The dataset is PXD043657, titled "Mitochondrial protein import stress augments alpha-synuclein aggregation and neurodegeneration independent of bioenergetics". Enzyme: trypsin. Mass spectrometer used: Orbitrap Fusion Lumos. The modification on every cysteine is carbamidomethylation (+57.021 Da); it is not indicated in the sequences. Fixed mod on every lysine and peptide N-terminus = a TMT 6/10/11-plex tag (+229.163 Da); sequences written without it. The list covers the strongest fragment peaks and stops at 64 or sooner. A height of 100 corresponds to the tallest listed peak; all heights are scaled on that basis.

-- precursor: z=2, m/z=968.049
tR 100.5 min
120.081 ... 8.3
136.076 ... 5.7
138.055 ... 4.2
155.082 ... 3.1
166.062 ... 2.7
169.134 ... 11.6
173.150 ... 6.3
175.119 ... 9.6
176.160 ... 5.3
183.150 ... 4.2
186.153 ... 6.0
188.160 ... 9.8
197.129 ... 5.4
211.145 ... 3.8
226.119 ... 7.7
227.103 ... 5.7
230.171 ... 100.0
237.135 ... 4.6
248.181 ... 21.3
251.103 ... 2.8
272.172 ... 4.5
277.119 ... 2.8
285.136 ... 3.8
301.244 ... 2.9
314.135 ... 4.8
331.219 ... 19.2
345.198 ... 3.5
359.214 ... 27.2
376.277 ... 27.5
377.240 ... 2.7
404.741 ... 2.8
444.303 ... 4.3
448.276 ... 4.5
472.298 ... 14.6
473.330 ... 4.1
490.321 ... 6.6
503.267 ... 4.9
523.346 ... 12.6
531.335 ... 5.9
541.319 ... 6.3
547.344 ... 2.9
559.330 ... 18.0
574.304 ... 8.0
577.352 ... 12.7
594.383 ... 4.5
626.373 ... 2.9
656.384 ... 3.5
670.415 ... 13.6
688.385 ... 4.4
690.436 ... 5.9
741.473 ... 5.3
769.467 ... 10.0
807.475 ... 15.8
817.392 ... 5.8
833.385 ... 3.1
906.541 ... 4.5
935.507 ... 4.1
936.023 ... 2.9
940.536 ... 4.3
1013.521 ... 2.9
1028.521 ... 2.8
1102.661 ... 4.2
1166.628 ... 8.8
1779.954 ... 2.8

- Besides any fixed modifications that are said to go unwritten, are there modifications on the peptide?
  No modification to report.

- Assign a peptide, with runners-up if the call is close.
    ELSPLPESYLSNK: 99%

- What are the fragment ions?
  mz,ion
136.076,imm(Y)
230.171,cleaved tag
314.135,internal-PES
331.219,a1
359.214,b1
376.277,y1
444.303,a2
472.298,b2
490.321,y2
531.335,a3
541.319,b3-H2O
559.330,b3
577.352,y3
656.384,b4
690.436,y4
741.473,a5
769.467,b5
940.536,y6
1166.628,y8